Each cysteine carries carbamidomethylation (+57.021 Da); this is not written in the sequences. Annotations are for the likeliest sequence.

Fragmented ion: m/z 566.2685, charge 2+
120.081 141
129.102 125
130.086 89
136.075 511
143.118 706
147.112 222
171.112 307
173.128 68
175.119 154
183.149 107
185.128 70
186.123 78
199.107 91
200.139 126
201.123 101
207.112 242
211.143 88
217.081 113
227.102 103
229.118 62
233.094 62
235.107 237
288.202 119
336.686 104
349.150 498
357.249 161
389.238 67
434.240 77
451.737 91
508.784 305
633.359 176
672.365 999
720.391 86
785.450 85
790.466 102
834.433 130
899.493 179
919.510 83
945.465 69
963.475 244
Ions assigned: y1-H2O+ 129.102, y1-NH3+ 130.086, y1+ 147.112, a2+ 217.081, y3+ 357.249
Potential peptides:
  DENADMVPLK: about even, 45%
Measured neutral mass: 1130.522 Da

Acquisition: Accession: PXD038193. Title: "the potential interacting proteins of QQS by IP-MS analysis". The sample was sourced from Arabidopsis thaliana. Sample details: material: anthers; time: flower stage 12-15; genotype: wild type; extract: anti-FLAG immunoprecipitation. Enzyme used for proteolysis: trypsin. Acquisition details: instrument LTQ, fragmentation HCD.